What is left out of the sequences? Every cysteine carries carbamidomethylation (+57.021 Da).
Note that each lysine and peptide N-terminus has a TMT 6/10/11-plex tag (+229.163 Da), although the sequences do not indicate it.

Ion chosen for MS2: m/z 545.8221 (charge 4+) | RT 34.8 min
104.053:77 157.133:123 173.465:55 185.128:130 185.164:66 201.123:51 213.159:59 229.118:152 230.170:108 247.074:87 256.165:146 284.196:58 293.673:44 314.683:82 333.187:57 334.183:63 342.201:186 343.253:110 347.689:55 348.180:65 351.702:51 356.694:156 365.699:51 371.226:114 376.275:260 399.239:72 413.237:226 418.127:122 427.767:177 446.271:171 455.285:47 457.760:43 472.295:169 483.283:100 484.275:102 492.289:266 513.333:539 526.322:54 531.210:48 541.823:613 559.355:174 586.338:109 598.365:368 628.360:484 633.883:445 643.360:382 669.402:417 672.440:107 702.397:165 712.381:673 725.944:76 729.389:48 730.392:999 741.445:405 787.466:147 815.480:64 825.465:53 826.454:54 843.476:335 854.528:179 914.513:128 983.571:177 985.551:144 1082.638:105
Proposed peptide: LENGSLAAIVEIIDHK - 99%
Modifications: only the fixed ones
Calculated monoisotopic mass: 2179.2618 Da
Mass error: -1.2 ppm
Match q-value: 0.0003
Protein: 60S ribosomal protein L14-like protein (CTHT_0014490, G0S1R0)
Position in protein: 22-37
Residues the ladder does not order: none
Marked peaks: [(157.133, "internal-LA-CO"), (185.128, "internal-LA"), (185.164, "internal-IV-CO"), (201.123, "internal-SL"), (213.159, "internal-IV"), (229.118, "internal-VE"), (230.170, "intact tag"), (256.165, "internal-LAA"), (284.196, "internal-AIV"), (314.683, "y3++"), (342.201, "internal-IVE"), (343.253, "b1"), (371.226, "y4++"), (376.275, "y1"), (413.237, "internal-AIVE"), (427.767, "y5++"), (455.285, "internal-IVEI"), (472.295, "b2"), (483.283, "y6-H2O++"), (492.289, "y6++"), (513.333, "y2"), (541.823, "y7++"), (586.338, "b3"), (598.365, "y8++"), (628.360, "y3"), (633.883, "y9++"), (643.360, "b4"), (669.402, "y10++"), (702.397, "a5"), (712.381, "b5-H2O"), (725.944, "y11++"), (730.392, "b5"), (741.445, "y4"), (815.480, "a6"), (825.465, "b6-H2O"), (826.454, "b6-NH3"), (843.476, "b6"), (854.528, "y5"), (914.513, "b7"), (983.571, "y6"), (985.551, "b8"), (1082.638, "y7")]

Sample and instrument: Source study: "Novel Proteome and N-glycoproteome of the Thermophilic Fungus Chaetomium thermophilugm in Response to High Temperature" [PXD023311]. The sample was prepared from Thermochaetoides thermophila. Experimental condition: strain: CGMCC 3.17990; material: mycelium; medium: CCM medium; time: 3 days growth; temperature: 30, 50 and 55 °C mixed in one TMT set; fraction: 6. The peptides result from digestion with trypsin. Instrument: Q Exactive Plus, HCD.